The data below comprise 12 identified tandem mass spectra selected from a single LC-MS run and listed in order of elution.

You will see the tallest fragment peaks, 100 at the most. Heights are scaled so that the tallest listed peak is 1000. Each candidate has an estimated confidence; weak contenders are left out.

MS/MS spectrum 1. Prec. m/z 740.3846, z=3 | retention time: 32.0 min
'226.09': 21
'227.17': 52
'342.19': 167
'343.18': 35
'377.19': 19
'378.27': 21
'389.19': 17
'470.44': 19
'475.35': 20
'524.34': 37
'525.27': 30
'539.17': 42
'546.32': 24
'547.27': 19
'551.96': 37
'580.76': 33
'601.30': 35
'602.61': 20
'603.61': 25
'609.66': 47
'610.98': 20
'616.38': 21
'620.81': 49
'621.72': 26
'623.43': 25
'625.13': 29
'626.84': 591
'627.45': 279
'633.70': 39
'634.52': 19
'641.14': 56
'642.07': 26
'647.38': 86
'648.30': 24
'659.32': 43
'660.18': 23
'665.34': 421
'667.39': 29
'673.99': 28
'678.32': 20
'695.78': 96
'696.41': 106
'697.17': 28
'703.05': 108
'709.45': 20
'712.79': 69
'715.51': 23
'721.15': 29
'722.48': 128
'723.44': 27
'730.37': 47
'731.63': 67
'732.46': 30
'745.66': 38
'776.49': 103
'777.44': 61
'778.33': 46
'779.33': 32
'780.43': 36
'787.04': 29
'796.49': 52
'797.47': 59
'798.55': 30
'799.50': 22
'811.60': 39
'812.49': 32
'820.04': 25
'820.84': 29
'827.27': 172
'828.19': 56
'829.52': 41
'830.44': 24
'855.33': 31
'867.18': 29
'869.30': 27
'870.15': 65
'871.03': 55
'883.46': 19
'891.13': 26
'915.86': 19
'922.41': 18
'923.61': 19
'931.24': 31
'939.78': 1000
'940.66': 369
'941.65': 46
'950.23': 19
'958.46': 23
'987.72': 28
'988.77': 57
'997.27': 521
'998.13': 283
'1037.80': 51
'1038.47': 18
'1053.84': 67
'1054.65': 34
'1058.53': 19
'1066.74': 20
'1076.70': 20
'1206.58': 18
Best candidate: ILDPQYVGKEHYETATQVK 99%
Protein match: ATP synthase subunit beta (atpD, U1F213)
Species: Cutibacterium granulosum
Neutral mass: 2218.132 Da
Ions assigned:
939.78,y16²⁺
626.84,y16³⁺
997.27,y17²⁺
665.34,y17³⁺
827.27,y14²⁺
342.19,b3
722.48,b12²⁺
703.05,y18³⁺
776.49,y7
695.78,y12²⁺
647.38,y6
777.44,y7 isotope
227.17,b2
730.37,b6
829.52,b7
667.39,y11²⁺
891.13,y15²⁺
648.30,y6 isotope
830.44,b7 isotope
546.32,y5

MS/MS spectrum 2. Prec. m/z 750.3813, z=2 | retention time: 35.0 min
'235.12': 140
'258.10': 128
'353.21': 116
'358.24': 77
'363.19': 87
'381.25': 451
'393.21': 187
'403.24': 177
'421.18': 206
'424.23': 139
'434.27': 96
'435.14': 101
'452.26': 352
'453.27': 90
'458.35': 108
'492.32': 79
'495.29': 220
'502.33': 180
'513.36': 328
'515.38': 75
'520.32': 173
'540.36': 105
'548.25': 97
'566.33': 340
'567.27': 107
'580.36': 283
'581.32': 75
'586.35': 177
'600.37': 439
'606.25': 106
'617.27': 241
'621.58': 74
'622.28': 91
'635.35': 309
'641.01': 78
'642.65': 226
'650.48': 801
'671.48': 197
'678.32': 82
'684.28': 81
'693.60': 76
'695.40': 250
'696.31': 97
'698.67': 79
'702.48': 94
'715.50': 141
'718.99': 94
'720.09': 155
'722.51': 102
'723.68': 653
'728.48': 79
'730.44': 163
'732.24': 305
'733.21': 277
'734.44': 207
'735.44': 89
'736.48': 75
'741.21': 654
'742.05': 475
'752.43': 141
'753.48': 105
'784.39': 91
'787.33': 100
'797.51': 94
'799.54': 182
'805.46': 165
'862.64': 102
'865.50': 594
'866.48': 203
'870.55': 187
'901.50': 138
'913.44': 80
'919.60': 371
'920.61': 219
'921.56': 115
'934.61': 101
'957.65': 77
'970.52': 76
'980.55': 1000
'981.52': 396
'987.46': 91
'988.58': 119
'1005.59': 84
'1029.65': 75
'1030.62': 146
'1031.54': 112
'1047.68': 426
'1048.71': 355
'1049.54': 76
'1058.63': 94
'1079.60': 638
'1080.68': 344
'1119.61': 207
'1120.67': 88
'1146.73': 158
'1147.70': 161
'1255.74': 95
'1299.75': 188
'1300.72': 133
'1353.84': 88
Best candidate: SIGYVDLGEANPHK 99%
Neutral mass: 1498.748 Da
Ions assigned:
980.55,y9
650.48,y12²⁺
741.21,precursor-H2O²⁺
1079.60,y10
865.50,y8
381.25,y3
981.52,y9 isotope
1080.68,y10 isotope
566.33,y5
635.35,b6
695.40,y6
617.27,b6-H2O
495.29,y4
1119.61,b11
421.18,b4
866.48,y8 isotope
1299.75,y12
393.21,a4
502.33,b5-H2O
403.24,b4-H2O
520.32,b5
805.46,b8
730.44,b7-H2O
752.43,y7
1300.72,y12 isotope
258.10,b3
567.27,y5 isotope
540.36,y10²⁺
934.61,b9
696.31,y6 isotope
987.46,b10-H2O
1120.67,b11 isotope
1005.59,b10
678.32,y6-NH3
492.32,a5

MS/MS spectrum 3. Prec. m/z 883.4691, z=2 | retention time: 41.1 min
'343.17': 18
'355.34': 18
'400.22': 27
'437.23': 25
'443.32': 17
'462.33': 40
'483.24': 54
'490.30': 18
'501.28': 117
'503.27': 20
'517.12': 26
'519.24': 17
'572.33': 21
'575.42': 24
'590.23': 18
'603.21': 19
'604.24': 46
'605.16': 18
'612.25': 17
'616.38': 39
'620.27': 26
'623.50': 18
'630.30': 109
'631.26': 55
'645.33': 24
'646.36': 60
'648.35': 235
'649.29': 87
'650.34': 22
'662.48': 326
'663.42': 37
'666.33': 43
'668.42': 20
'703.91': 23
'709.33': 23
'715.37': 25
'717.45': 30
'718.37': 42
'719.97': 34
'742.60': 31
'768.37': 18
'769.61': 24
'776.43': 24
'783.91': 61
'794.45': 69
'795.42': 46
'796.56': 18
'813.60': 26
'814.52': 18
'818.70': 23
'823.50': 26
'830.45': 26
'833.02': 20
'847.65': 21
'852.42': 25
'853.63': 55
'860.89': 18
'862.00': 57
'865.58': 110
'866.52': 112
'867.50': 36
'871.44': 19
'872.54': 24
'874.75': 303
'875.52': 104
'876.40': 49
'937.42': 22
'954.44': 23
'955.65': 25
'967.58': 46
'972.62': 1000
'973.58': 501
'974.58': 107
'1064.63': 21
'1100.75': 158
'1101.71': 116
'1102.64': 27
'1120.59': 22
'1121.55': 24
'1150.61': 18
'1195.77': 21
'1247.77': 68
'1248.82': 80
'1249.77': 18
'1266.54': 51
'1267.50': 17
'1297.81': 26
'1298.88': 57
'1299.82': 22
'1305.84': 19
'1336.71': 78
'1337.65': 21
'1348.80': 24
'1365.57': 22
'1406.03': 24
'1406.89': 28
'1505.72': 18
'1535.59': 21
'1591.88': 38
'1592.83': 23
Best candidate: TGAMGTFKPGTAALSISR 99%
Protein match: Acyltransferase (H641_02738, U1FDD0)
Species: Cutibacterium granulosum
Neutral mass: 1764.924 Da
Ions assigned:
972.62,y10
973.58,y10 isotope
874.75,precursor-H2O²⁺
648.35,b7-H2O
1100.75,y11
501.28,b6-H2O
1101.71,y11 isotope
875.52,y9
649.29,b7-H2O isotope
794.45,b8
1247.77,y12
646.36,y6
876.40,y9 isotope
795.42,b8 isotope
666.33,b7
462.33,y4
1591.88,b17
717.45,y7
400.22,b5-H2O
955.65,y10-NH3
1348.80,y13
575.42,y5
776.43,b8-H2O
1592.83,b17 isotope
1120.59,b12
833.02,y17²⁺
343.17,b4-H2O
519.24,b6

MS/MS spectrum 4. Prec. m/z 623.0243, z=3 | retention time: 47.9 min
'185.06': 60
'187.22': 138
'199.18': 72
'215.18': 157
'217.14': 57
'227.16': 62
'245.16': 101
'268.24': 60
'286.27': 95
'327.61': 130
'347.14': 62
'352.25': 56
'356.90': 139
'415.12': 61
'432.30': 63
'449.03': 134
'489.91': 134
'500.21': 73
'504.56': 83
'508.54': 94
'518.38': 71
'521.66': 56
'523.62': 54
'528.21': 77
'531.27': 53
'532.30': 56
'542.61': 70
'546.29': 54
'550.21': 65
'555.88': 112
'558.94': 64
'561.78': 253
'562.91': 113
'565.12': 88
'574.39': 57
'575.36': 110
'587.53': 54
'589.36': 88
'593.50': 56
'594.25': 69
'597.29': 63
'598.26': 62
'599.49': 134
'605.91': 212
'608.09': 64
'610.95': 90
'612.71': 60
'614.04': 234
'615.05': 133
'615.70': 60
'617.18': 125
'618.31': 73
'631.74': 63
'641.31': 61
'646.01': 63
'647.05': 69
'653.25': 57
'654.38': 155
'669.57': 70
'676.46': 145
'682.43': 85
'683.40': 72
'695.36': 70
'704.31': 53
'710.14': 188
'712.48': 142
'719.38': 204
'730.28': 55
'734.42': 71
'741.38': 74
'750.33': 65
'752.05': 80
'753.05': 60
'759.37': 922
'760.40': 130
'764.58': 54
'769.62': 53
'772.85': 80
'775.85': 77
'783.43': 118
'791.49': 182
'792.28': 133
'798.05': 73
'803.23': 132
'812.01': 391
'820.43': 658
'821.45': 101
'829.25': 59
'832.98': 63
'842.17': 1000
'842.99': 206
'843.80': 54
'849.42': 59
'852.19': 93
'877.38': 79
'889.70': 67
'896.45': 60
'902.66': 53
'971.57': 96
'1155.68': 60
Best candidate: ALTTDIKVELAHVETVK 99%
Protein match: Probable cell division protein WhiA (whiA, U1FAL3)
Species: Cutibacterium granulosum
Neutral mass: 1866.051 Da
Ions assigned:
842.17,y15²⁺
561.78,y15³⁺
791.49,y14²⁺
712.48,y6
356.90,y6²⁺
449.03,y8²⁺
599.49,y16³⁺
617.18,precursor-H2O³⁺
783.43,y7
575.36,y5
971.57,b9
286.27,b3
597.29,b6-H2O
347.14,y3
185.06,b2
896.45,y8
1155.68,b11

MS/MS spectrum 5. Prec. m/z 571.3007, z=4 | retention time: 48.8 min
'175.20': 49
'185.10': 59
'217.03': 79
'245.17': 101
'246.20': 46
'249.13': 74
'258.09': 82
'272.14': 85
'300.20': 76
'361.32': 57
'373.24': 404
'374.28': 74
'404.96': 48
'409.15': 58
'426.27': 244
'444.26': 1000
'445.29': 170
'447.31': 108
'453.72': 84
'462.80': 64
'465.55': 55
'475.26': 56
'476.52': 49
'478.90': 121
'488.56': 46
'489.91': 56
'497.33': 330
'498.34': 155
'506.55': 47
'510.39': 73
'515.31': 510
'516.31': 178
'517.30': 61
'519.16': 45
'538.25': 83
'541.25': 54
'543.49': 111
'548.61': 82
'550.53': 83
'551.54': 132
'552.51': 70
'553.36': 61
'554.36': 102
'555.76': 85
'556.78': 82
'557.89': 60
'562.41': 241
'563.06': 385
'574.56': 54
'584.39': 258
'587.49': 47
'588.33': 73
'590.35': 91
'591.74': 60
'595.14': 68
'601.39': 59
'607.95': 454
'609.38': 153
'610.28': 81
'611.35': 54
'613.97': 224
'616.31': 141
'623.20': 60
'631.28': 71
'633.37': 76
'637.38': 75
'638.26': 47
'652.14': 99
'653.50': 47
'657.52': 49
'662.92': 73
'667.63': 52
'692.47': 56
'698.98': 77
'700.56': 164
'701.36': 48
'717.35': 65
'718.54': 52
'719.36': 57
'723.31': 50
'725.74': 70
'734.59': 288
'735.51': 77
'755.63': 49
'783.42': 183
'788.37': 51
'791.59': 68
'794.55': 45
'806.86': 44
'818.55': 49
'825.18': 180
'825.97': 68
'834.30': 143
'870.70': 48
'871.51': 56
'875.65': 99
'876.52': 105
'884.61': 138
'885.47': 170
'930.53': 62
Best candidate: WLKDLVDAHTIGTDTTAATPR 99%
Protein match: 20S proteasome beta-type subunit (H641_01463, U1FEU6)
Species: Cutibacterium granulosum
Neutral mass: 2281.174 Da
Ions assigned:
444.26,y4
515.31,y5
373.24,y3
497.33,y5-H2O
426.27,y4-H2O
783.42,b14²⁺
825.18,b15-H2O²⁺
516.31,y5 isotope
445.29,y4 isotope
616.31,y6
884.61,b16²⁺
875.65,b16-H2O²⁺
590.35,b10²⁺
272.14,y2
300.20,b2
374.28,y3 isotope
175.20,y1

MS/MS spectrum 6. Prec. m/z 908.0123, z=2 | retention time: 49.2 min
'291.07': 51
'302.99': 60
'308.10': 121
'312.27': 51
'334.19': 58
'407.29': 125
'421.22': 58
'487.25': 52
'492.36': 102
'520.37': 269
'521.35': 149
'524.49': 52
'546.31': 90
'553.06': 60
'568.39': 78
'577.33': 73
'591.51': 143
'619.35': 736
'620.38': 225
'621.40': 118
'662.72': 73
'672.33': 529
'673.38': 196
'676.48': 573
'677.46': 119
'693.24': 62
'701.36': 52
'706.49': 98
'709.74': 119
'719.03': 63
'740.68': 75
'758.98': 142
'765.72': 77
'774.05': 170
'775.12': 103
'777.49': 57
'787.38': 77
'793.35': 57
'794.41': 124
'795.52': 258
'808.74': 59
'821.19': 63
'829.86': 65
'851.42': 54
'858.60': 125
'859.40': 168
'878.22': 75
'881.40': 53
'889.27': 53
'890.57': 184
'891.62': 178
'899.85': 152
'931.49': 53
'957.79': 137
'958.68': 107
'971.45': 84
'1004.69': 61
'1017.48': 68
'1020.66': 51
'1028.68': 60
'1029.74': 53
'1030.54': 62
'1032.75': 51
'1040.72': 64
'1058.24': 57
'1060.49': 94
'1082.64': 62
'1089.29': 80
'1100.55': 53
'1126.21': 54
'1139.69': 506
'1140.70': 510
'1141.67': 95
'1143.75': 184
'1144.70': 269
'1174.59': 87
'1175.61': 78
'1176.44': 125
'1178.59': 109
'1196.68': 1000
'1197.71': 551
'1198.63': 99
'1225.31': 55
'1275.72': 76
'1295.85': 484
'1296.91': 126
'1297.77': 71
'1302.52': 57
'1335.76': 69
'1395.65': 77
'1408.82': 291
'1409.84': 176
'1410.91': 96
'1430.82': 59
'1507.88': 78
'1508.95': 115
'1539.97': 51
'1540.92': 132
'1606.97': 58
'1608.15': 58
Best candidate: HAVVLVGPALADGPIETR 99%
Protein match: Tetrapyrrole methylase, putative precorrin-3 methylase, CbiF (H641_08797, U1GEG9)
Species: Cutibacterium granulosum
Neutral mass: 1814.010 Da
Ions assigned:
1196.68,y12
619.35,b6
676.48,b7
1197.71,y12 isotope
672.33,y6
1139.69,y11
1295.85,y13
1408.82,y14
520.37,b5
620.38,b6 isotope
673.38,y6 isotope
1143.75,b12
1409.84,y14 isotope
591.51,a6
957.79,b10
1296.91,y13 isotope
407.29,b4
858.60,y8
308.10,b3
677.46,b7 isotope
1178.59,y12-H2O
958.68,b10 isotope
492.36,a5
1410.91,b15
971.45,y9
1507.88,y15
787.38,y7
1297.77,b14
1028.68,b11
1606.97,y16
1608.15,y16 isotope
1539.97,b16

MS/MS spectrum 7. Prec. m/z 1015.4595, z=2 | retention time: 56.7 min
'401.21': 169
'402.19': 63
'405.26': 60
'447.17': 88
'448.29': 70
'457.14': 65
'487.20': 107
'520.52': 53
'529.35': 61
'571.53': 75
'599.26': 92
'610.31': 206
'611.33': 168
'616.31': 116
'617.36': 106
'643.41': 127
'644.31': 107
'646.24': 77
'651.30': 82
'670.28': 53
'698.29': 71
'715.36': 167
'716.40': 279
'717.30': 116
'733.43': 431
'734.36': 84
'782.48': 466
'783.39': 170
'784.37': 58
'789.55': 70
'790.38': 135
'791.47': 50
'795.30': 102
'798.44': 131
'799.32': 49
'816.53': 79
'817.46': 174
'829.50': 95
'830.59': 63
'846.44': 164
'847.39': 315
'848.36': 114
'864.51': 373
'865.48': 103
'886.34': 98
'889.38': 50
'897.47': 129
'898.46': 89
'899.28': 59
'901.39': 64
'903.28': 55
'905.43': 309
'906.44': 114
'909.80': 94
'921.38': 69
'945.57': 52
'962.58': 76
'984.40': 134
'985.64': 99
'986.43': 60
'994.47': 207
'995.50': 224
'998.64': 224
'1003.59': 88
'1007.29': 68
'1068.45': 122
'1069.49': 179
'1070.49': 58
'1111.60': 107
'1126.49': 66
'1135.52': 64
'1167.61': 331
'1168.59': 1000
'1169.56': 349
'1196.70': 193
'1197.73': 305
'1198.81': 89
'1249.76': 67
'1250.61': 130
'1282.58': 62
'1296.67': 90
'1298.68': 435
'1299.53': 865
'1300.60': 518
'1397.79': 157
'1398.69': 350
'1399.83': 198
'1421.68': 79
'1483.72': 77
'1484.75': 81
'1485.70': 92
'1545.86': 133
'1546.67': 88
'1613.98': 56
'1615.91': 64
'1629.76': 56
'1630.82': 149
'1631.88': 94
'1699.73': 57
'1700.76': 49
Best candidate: TWQMSTVQYDFNQPER 90%
Protein match: Threonine--tRNA ligase (thrS, A0A9X5LV16)
Species: Cutibacterium granulosum
Neutral mass: 2028.904 Da
Ions assigned:
905.43,y7
1196.70,y9
817.46,b7-NH3
401.21,y3
790.38,y6
643.41,y5
1068.45,y8
616.31,b5-H2O
906.44,y7 isotope
1485.70,b12-NH3 isotope
1484.75,b12-NH3
816.53,b7-H2O
962.58,b8
402.19,y3 isotope
1629.76,b13
945.57,b8-NH3
791.47,y6 isotope

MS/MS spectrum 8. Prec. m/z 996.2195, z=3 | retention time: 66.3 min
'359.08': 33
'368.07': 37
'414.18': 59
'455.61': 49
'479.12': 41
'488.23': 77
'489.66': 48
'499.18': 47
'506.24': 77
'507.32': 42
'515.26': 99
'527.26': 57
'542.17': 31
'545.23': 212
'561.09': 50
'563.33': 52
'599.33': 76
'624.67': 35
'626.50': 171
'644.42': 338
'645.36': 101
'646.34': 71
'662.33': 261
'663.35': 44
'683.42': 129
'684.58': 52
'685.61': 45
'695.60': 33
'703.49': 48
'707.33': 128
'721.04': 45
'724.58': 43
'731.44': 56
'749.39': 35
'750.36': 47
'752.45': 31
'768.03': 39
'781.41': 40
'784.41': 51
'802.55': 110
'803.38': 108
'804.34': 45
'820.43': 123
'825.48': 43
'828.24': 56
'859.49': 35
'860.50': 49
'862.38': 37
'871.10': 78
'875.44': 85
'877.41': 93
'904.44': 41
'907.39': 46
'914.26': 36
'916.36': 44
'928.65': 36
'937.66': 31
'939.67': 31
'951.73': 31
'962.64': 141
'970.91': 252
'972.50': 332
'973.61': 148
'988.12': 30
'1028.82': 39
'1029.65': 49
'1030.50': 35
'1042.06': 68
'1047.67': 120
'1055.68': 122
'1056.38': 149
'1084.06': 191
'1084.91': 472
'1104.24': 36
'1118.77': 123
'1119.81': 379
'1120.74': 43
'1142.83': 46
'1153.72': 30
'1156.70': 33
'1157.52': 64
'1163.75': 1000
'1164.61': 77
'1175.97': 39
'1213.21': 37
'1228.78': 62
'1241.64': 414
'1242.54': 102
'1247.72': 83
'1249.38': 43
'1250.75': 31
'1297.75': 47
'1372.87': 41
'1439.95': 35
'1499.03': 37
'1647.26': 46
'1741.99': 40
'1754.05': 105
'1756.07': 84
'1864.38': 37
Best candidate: TFSGLGVSAGIGQAPALLVEPAPGLPARDPK 99%
Neutral mass: 2985.637 Da
Ions assigned:
1241.64,y26²⁺
1119.81,y23²⁺
644.42,b7-H2O
972.50,b11-H2O
662.33,b7
970.91,y19²⁺
545.23,b6-H2O
1084.06,y22²⁺
973.61,b11-H2O isotope
962.64,y30³⁺ or a11
683.42,y6
820.43,b9
1118.77,y11
1055.68,y21²⁺
1047.67,b12
802.55,b9-H2O
645.36,b7-H2O isotope
515.26,y4
877.41,b10
1247.72,y12
506.24,b5
488.23,b5-H2O
731.44,b8-H2O
684.58,y6 isotope
563.33,b6
1029.65,b12-H2O
1297.75,y27²⁺
663.35,b7 isotope
749.39,b8
859.49,b10-H2O
1030.50,b12-H2O isotope
359.08,y3

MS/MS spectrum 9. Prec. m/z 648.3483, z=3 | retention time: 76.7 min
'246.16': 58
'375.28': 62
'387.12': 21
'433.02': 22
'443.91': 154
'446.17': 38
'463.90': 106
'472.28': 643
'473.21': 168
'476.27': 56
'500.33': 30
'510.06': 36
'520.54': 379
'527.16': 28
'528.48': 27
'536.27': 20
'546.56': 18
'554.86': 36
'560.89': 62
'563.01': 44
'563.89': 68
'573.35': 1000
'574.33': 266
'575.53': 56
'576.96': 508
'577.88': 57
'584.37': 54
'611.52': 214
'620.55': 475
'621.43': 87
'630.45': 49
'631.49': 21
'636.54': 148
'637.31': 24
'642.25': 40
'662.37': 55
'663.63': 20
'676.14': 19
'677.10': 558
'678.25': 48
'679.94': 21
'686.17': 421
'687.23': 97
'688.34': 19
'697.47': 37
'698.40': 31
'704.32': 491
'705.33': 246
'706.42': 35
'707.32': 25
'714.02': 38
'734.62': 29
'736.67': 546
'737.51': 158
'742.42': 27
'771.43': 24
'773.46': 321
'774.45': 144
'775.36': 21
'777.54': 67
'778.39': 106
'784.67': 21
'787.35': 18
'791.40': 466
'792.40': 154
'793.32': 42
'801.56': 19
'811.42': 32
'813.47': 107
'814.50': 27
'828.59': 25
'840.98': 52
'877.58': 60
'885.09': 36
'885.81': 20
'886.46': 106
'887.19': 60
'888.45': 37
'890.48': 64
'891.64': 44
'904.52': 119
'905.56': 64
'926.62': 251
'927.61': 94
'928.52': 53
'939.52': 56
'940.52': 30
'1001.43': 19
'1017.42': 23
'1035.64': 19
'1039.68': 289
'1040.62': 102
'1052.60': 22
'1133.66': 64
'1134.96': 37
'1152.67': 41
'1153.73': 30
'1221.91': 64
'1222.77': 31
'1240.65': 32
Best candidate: DIDRIEAIILSMTPAER 99%
Protein match: Signal recognition particle protein (ffh, U1F8Y4)
Species: Cutibacterium granulosum
Neutral mass: 1942.023 Da
Ions assigned:
573.35,y5
472.28,y4
677.10,b12-H2O²⁺
736.67,b13²⁺
576.96,b10²⁺
704.32,y6
620.55,b11²⁺
791.40,y7
686.17,b12²⁺
520.54,b9²⁺
773.46,y7-H2O
1039.68,b9
574.33,y5 isotope
926.62,b8
705.33,y6 isotope
611.52,b11-H2O²⁺
473.21,y4 isotope
443.91,y8-H2O²⁺
792.40,y7 isotope
774.45,y7-H2O isotope
904.52,y8
813.47,b7
886.46,y8-H2O
463.90,b8²⁺
1040.62,b9 isotope
927.61,b8 isotope
375.28,y3
1152.67,b10
885.09,b16²⁺
500.33,b4
1153.73,b10 isotope
814.50,b7 isotope
742.42,b6

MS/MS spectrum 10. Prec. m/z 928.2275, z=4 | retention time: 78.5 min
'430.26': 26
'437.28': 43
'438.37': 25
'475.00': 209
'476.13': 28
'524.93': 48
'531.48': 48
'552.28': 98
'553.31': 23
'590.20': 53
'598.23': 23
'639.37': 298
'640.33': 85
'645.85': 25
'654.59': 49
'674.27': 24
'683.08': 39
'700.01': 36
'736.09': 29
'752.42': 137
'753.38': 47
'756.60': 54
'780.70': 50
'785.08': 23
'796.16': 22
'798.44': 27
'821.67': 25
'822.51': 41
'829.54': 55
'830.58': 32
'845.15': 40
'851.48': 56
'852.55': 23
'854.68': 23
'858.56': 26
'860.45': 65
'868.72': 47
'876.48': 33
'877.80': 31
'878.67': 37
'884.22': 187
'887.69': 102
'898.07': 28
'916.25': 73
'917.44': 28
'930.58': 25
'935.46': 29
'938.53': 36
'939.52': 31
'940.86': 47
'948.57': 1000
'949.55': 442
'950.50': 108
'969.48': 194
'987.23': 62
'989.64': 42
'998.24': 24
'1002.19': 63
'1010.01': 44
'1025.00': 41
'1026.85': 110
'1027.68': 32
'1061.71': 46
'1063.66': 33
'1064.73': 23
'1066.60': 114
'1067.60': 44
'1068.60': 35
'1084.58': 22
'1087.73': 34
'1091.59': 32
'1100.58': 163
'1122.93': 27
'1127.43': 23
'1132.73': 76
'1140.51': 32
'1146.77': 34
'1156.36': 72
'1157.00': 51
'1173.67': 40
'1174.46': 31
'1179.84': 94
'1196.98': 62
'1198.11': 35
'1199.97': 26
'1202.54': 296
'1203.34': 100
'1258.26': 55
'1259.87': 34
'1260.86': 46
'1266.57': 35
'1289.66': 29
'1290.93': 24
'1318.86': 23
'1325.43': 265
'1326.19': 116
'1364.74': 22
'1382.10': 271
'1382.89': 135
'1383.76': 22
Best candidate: IMSVDLHAAQIQGFFDGPVDHLWALPVLSDYVR 99%
Protein match: Ribose-phosphate pyrophosphokinase (prs, U1F756)
Species: Cutibacterium granulosum
Neutral mass: 3708.881 Da
Ions assigned:
948.57,y8
949.55,y8 isotope
639.37,y5
1202.54,y21²⁺
1382.10,b25²⁺
1325.43,b24²⁺
475.00,y8²⁺
969.48,y17²⁺
884.22,b24³⁺
752.42,y6
1066.60,b10
1026.85,y18²⁺
887.69,b16²⁺
552.28,y4
640.33,y5 isotope
1132.73,y10
851.48,y7
753.38,y6 isotope
1061.71,y9
1067.60,b10 isotope
437.28,y3
938.53,b9
930.58,y8-H2O
852.55,y7 isotope
1318.86,y11
553.31,y4 isotope
1364.74,b13

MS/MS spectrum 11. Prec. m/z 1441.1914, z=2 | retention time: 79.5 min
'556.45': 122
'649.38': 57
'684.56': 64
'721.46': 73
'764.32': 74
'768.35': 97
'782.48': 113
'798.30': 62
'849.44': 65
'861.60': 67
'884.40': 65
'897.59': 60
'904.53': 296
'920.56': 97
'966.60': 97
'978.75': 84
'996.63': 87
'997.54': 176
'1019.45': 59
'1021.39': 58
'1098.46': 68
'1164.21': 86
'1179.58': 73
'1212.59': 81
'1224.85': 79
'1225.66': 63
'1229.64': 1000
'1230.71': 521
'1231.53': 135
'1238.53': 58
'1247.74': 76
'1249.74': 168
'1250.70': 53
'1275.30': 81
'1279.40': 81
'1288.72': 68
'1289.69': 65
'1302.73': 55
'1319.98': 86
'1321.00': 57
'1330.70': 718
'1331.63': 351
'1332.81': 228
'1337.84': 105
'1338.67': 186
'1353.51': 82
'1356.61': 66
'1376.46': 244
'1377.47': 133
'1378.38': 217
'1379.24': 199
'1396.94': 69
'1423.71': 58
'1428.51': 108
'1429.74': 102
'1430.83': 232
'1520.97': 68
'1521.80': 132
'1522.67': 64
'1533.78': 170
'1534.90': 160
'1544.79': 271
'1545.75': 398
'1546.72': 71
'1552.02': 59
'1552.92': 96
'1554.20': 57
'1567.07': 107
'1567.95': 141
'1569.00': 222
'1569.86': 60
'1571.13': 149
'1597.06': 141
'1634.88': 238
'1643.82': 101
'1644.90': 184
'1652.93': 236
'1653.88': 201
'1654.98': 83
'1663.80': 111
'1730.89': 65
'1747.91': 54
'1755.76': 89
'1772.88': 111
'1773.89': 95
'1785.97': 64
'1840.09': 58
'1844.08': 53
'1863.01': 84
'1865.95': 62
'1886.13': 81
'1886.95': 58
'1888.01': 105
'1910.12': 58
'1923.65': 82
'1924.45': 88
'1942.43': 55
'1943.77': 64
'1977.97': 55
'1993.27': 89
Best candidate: TILDIPEDVLEVDVTPDIGYC(+57.02)MSMR 98%
Protein match: Phenylalanine--tRNA ligase beta subunit (pheT, U1GEQ8)
Species: Cutibacterium granulosum
Neutral mass: 2880.368 Da
Ions assigned:
1229.64,y10
1330.70,y11
1230.71,y10 isotope
1331.63,y11 isotope
904.53,y7
1544.79,y13
1634.88,b15-H2O
1652.93,b15
1653.88,b15 isotope
556.45,b5
782.48,b7
1772.88,y15
1337.84,b12
1429.74,y12
1643.82,y14
1773.89,y15 isotope
996.63,b9
978.75,b9-H2O
1212.59,y10-NH3
684.56,y5
897.59,b8
1552.02,b14

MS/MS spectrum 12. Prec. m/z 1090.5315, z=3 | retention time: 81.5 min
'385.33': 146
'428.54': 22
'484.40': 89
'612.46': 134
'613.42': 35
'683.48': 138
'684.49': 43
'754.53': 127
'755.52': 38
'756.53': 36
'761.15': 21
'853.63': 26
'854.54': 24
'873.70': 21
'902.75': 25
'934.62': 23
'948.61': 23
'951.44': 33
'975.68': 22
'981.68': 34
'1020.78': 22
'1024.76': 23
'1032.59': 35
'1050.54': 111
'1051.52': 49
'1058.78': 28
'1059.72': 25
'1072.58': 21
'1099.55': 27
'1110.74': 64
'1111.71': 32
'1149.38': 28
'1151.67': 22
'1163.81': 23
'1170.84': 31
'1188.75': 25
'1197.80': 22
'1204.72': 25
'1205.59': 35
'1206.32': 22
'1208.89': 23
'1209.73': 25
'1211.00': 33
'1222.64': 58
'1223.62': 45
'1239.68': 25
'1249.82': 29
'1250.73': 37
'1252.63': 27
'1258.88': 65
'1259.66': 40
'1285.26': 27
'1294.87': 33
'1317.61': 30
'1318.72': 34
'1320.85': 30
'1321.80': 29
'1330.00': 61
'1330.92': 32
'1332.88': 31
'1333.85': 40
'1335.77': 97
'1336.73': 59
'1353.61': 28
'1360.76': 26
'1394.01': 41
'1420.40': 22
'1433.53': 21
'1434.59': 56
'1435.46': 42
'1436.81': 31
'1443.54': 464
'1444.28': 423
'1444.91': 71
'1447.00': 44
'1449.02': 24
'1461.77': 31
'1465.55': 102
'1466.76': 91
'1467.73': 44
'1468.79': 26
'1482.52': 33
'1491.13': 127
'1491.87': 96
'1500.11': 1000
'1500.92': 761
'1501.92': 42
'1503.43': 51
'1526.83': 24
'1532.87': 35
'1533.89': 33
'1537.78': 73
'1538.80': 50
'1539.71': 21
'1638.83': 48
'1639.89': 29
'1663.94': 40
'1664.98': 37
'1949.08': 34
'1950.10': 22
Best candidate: MDSSNDTSLVTALMATYDGSVEQVAAQVLPR 99%
Protein match: Amidophosphoribosyltransferase (purF, U1GEA0)
Species: Cutibacterium granulosum
Neutral mass: 3268.573 Da
Ions assigned:
1500.11,b29²⁺
1443.54,b28²⁺
385.33,y3
683.48,y6
612.46,y5
754.53,y7
1491.13,b29-H2O²⁺ or b29-NH3²⁺
1050.54,b10
1335.77,b13 or y13-H2O
484.40,y4
1537.78,b15
1222.64,b12
1538.80,b15 isotope
1051.52,b10 isotope
1638.83,b16
1223.62,b12 isotope
684.49,y6 isotope
755.52,y7 isotope
613.42,y5 isotope
1205.59,b12-NH3
981.68,y9
951.44,b9
1639.89,b16 isotope
853.63,y8
1209.73,y11
1024.76,y19²⁺

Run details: The sample material stems from Cutibacterium granulosum DSM 20700. Cleavage enzyme: trypsin. Mass spectrometer: Orbitrap Fusion Lumos. Fragmentation method: CID. Fragments were measured at unit resolution, so match them within 0.5 m/z.